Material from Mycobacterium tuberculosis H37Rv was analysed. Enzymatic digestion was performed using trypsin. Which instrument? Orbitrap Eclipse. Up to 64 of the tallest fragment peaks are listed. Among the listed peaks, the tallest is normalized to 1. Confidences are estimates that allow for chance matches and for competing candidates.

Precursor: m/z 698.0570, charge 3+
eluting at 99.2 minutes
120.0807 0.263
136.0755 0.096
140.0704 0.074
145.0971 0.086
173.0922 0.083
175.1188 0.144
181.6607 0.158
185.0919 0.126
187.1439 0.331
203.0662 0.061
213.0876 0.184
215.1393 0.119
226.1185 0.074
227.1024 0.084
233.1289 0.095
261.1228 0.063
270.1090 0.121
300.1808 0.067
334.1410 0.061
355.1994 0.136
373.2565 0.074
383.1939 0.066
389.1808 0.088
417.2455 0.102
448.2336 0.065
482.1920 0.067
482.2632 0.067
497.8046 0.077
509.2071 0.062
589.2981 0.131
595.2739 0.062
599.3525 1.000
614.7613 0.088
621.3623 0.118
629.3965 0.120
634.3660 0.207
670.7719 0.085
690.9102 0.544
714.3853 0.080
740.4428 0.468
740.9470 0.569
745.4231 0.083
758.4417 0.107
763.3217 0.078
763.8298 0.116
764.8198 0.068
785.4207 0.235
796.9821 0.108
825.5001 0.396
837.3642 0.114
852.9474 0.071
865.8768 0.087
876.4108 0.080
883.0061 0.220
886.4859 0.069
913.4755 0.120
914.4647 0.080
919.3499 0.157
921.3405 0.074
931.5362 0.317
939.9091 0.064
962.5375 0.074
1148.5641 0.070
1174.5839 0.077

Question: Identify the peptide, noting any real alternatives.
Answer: ETPDGLVITATPLRPGIWR
Est. probability: 99%

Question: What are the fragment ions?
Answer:
175.1188	y1
213.0876	b2-H2O
270.1090	int. PDG
383.1939	int. PDGL
482.1920	b5-H2O
482.2632	int. PDGLV
497.8046	y8^2+
595.2739	b6-H2O
621.3623	y17^3+
634.3660	y11^2+
690.9102	y12^2+
740.4428	y13^2+
740.9470	y13^2+ M+1
796.9821	y14^2+
825.5001	y15^2+
883.0061	y16^2+
931.5362	y17^2+